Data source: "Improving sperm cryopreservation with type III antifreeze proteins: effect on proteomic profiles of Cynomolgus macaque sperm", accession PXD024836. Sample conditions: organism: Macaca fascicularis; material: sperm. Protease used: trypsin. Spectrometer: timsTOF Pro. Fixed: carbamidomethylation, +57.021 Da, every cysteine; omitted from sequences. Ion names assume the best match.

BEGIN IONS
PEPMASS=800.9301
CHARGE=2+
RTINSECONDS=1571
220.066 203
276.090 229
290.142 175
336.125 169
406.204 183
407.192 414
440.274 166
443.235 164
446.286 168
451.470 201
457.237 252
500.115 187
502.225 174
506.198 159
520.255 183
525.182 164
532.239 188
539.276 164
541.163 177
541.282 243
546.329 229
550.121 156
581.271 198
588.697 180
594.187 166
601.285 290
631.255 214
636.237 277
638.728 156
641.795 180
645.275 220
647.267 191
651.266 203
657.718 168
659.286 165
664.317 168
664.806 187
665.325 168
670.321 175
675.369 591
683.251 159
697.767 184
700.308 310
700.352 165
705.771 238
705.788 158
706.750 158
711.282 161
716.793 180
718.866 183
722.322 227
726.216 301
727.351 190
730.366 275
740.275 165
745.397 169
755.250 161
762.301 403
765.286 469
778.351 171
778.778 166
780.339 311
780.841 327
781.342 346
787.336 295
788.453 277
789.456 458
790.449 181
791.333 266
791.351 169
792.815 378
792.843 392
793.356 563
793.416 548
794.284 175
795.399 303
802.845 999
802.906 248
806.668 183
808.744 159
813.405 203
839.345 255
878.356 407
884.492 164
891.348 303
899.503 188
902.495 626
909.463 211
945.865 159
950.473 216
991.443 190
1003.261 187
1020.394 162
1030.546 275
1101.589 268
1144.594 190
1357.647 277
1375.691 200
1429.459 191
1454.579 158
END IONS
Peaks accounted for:
* 546.329 = y4+
* 675.369 = y5+ +E
* 788.453 = y6+ +L
* 902.495 = y7+ +N
* 1030.546 = y8+ +Q
* 1144.594 = y9+ +N
* 813.405 = b7+
* 884.492 = y7-H2O+
* 443.235 = y7-NH3++
* 1357.647 = y11-NH3+
* 909.463 = b8-NH3+
Shortlist:
1. LLTENQNLETVK(+43.01)R | tentative
Measured neutral mass: 1599.846 Da